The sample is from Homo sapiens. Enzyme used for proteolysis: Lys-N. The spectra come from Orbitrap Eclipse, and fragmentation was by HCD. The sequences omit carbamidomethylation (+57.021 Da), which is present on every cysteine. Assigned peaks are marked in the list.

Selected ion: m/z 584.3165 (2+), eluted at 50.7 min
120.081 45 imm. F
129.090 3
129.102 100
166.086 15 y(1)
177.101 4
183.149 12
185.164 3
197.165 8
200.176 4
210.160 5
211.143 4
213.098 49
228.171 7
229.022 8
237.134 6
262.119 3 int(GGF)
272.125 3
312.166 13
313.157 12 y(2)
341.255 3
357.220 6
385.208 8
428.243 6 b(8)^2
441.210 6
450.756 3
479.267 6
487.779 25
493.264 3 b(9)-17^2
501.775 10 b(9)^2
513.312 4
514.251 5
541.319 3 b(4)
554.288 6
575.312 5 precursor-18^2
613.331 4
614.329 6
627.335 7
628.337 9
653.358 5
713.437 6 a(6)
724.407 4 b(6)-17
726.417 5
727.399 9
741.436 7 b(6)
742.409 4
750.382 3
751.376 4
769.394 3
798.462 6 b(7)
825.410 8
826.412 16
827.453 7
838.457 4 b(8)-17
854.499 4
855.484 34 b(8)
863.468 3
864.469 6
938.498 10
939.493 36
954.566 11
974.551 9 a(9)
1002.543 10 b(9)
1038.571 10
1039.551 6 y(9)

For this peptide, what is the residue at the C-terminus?
F, that is, phenylalanine.

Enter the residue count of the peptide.
Its length is 10 residues.

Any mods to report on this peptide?
Nope.

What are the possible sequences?
1) KRQQSLGGFF: 99%
Apparently also in the isolation window: KVLGDVIEVHG/2 at m/z 583.33, with 213.098 [y(2)], 228.171 [b(2)], 312.166 [y(3)], 341.255 [b(3)], 441.210 [y(4)], 653.358 [y(6)], 825.410 [y(8)], 854.499 [b(8)], 938.498 [y(9)]